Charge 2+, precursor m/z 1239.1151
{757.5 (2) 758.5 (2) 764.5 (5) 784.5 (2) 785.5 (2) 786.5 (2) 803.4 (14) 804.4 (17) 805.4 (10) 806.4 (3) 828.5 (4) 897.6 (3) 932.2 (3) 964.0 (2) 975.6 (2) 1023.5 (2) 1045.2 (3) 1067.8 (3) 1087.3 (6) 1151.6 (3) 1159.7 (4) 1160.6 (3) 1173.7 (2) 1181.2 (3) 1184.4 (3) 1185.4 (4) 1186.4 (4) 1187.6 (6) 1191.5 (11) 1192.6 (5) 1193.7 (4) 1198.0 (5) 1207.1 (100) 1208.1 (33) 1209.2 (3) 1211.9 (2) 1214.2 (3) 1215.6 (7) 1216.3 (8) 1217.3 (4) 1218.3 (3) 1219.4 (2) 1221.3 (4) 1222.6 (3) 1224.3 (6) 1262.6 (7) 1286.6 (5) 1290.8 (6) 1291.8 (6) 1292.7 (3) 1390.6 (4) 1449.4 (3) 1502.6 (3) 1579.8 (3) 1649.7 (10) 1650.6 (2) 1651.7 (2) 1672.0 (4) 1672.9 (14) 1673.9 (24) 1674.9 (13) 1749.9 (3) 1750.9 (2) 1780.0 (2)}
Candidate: [+229.1629]-LGSFC[+125.0477]LSEAGAGSDSFAM[+15.9949]K[+229.1629], 90%
PTMs: a TMT 6/10/11-plex tag on the N-terminus, N-ethylmaleimide on C5, oxidation on M18 and a TMT 6/10/11-plex tag on K19
Formula: C102[13C]8H171N23[15N]2O35S2
Intensity explained: 14%
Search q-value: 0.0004
Protein match: Short/branched chain specific acyl-CoA dehydrogenase, mitochondrial (Acadsb, Q9DBL1)
Protein positions: 171-189
Fragment annotation: 828.5 -> y5, 975.6 -> b6, 1173.7 -> b8-H2O, 1191.5 -> b8, 1192.6 -> b8 iso1, 1215.6 -> y10, 1262.6 -> b9, 1286.6 -> y11, 1390.6 -> b11, 1502.6 -> y13, 1649.7 -> b14, 1650.6 -> b14 iso1

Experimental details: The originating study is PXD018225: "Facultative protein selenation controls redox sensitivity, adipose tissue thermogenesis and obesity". The specimen is from Mus musculus. Digestion was done with trypsin. The peptide ions were fragmented by CID; the mass spectrometer was LTQ Orbitrap Velos. Low-resolution MS/MS; allow 0.5 m/z on fragment masses.